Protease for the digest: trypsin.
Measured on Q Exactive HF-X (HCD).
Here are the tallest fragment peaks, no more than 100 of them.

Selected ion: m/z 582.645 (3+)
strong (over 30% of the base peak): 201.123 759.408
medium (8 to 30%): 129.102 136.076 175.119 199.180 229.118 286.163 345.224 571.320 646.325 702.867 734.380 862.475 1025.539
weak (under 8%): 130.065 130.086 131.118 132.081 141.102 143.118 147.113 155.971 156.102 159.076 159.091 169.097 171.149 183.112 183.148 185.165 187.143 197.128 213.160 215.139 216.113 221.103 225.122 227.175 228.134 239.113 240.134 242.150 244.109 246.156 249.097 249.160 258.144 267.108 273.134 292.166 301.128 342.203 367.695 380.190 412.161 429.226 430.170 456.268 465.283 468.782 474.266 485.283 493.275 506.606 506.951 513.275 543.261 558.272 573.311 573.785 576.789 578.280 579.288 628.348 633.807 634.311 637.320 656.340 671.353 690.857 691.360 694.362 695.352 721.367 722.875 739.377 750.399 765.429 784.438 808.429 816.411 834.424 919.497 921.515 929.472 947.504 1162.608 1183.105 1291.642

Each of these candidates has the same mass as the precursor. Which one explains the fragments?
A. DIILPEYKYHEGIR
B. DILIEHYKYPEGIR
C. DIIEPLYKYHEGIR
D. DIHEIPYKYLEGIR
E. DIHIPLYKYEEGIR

B = DILIEHYKYPEGIR.

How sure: very high
Ion assignments: {"136.076": "immonium Y", "175.119": "y1+", "199.180": "internal IL-CO", "201.123": "a2+", "227.175": "internal IL", "229.118": "b2+", "239.113": "internal EH-CO", "249.097": "internal EH-H2O", "267.108": "internal EH", "273.134": "internal HY-CO", "286.163": "y5++", "292.166": "internal YK", "301.128": "internal HY", "342.203": "b3+", "345.224": "y3+", "367.695": "y6++", "380.190": "internal IEH", "412.161": "internal EHY-H2O", "429.226": "internal HYK", "430.170": "internal EHY", "474.266": "y4+", "493.275": "internal LIEH", "506.606": "y12+++", "513.275": "y8++", "571.320": "y5+", "637.320": "y10-H2O++", "646.325": "y10++", "702.867": "y11++", "734.380": "y6+", "750.399": "y12-H2O++", "759.408": "y12++", "862.475": "y7+", "1025.539": "y8+", "1162.608": "y9+", "1291.642": "y10+"}